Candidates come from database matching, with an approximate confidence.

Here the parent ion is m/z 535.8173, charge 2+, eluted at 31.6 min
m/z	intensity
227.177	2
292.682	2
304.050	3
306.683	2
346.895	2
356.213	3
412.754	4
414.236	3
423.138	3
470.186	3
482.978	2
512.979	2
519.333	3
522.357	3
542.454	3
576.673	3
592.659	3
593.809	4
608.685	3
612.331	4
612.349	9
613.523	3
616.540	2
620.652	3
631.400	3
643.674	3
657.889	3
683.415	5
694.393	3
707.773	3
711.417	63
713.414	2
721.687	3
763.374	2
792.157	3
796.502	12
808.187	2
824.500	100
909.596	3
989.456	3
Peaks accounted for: none
Top candidate: unknown
Precursor neutral mass: 1069.620 Da

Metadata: The specimen is from Mus musculus. Experimental condition: material: liver; extract: endogenous peptide extract. Digestion: none; peptides measured without protease treatment. Instrument for these spectra: timsTOF HT.